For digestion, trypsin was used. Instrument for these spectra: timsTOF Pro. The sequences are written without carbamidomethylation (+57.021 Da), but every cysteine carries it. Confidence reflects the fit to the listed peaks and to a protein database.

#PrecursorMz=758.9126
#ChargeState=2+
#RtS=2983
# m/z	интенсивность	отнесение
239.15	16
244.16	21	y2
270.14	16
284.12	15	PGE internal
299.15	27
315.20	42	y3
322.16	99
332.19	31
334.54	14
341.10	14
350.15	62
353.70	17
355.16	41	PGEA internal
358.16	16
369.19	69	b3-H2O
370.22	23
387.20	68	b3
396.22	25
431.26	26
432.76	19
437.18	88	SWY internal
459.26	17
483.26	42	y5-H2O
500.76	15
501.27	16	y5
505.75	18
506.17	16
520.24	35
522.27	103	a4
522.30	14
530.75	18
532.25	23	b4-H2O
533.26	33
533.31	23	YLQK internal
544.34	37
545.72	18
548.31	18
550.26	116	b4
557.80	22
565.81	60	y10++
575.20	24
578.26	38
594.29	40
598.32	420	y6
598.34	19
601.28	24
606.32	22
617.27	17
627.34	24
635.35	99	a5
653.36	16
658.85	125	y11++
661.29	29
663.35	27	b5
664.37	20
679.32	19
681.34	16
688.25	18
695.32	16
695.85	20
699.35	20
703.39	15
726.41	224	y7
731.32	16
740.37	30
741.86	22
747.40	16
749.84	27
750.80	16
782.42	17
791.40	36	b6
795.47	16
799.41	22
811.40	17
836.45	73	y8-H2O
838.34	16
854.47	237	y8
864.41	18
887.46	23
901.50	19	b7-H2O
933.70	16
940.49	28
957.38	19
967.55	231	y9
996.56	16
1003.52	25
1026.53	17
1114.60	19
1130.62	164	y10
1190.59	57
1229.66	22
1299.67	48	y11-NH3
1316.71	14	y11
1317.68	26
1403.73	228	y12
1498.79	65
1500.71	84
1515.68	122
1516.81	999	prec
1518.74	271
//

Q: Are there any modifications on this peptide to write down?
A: The answer is no.

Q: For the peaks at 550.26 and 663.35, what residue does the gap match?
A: The observed gap, 113.09, agrees with the residue mass of leucine or isoleucine (L/I), 113.08.

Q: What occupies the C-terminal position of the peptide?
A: Lysine, written K.

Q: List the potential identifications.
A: LSWYLQKPGEAPK
How sure: near certain, 99%
Further peaks fit a co-eluting peptide: ECSFSLNHLVQGK/2 at m/z 759.87, with y3 at 332.19; y5 at 544.34; b7 at 838.34; y11 at 1229.66